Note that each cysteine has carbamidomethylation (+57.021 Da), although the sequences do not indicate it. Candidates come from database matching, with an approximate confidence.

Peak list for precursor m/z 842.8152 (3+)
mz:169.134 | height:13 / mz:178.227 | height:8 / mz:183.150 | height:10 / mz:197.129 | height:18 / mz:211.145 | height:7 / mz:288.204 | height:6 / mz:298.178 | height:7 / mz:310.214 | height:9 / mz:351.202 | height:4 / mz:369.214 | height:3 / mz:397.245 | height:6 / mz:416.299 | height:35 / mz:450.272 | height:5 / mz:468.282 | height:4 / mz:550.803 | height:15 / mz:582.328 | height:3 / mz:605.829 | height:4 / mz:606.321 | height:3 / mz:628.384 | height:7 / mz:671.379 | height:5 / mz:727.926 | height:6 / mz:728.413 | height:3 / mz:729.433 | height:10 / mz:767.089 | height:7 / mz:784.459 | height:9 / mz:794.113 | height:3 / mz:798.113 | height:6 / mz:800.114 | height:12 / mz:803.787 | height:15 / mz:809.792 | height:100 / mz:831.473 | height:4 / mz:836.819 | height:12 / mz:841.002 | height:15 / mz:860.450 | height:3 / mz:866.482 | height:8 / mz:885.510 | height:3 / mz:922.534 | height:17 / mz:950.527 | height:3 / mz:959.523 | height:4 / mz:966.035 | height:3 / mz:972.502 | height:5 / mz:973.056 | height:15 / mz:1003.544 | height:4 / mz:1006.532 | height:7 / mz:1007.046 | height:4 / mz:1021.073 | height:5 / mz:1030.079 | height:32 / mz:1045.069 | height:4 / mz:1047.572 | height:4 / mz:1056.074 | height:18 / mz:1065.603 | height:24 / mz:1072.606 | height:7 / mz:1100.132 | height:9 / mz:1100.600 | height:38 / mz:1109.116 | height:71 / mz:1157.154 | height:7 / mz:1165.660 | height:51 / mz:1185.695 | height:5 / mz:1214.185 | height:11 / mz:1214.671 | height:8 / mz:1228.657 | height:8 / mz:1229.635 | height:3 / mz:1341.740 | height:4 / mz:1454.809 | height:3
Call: VPLSANTYLLLIQPHHTPDLRK [confident]
Monoisotopic mass: 2525.4118 Da; Matched intensity: 84%; Cleavages seen: 18 of 21; Observed mass: 2525.424 Da; Order taken from the database: P18-D19, L20-K22
Assigned peaks: 169.134: a2, 183.150: internal-PL-CO, 197.129: b2, 211.145: internal-PL, 298.178: internal-PLS, 310.214: b3, 369.214: internal-PLSA, 397.245: b4, 416.299: y3, 450.272: b5-H2O, 468.282: b5, 550.803: y9 2+, 582.328: b6, 605.829: y10-H2O 2+, 606.321: y10-NH3 2+, 628.384: y5, 671.379: y11 2+, 727.926: y12 2+, 729.433: y6, 784.459: y13 2+, 809.792: y21 3+, 836.819: prec-H2O 3+, 841.002: y14 2+, 866.482: y7, 922.534: y15 2+, 959.523: b9, 973.056: y16 2+, 1003.544: y8, 1021.073: y17-H2O 2+, 1030.079: y17 2+, 1056.074: b19 2+, 1065.603: y18 2+, 1072.606: b10, 1100.600: y9, 1109.116: y19 2+, 1157.154: y20-NH3 2+, 1165.660: y20 2+, 1185.695: b11, 1214.185: y21 2+, 1228.657: y10, 1341.740: y11, 1454.809: y12

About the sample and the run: Digestion enzyme: trypsin. The instrument was Orbitrap Fusion Lumos, and the fragmentation method was HCD.